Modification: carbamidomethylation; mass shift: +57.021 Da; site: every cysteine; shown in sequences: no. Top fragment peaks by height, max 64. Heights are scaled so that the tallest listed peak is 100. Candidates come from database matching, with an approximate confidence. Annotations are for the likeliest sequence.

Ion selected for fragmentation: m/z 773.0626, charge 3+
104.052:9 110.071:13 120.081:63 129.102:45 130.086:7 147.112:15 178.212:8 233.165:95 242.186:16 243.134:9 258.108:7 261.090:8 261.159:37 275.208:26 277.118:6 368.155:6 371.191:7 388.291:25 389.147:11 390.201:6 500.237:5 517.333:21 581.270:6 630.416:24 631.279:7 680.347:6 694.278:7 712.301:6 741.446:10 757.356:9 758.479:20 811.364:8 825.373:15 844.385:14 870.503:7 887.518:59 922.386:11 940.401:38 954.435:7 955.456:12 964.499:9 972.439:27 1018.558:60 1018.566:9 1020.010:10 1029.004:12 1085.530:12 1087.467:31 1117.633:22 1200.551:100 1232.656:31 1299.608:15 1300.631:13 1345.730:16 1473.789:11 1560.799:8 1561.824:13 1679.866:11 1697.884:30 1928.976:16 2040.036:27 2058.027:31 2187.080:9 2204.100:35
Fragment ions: b10 at 1200.551, a2 at 233.165, imm. F at 120.081, y8 at 1018.558, y7 at 887.518, y1-H2O at 129.102, b2 at 261.159, y18 at 2204.100, y10 at 1232.656, y14 at 1697.884, b8 at 972.439, y2 at 275.208, y3 at 388.291, y5 at 630.416, y9 at 1117.633, y4 at 517.333, y6 at 758.479, y11 at 1345.730, int. LK at 242.186, b11 at 1299.608, y1 at 147.112, b7 at 844.385, imm. H at 110.071, b9 at 1085.530, y17^2 at 1029.004, y12 at 1473.789, int. MEQ at 389.147, y14-H2O at 1679.866, y6-NH3 at 741.446, y17-H2O^2 at 1020.010, imm. M at 104.052, y18-NH3 at 2187.080, int. LE at 243.134, y16^2 at 964.499, b6 at 757.356, int. ME at 261.090, b8-H2O at 954.435, y7-NH3 at 870.503, int. EQ at 258.108, int. EQL at 371.191, y1-NH3 at 130.086, int. TEH at 368.155, b3 at 390.201, int. FE at 277.118, int. EQLE at 500.237
Possible peptides:
1) LFETEHSQLDVMEQLELKK (99%)
Modified residues: none | Chemical formula: C102H165N25O34S | Monoisotopic mass: 2316.1671 Da | Error: -0.5 ppm | Explained intensity: 79%

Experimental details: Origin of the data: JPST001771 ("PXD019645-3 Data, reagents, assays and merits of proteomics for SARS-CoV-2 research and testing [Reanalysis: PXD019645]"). Experimental condition: material: cells. The peptides come from proteins digested with trypsin. Mass spectrometer used: Orbitrap Fusion Lumos.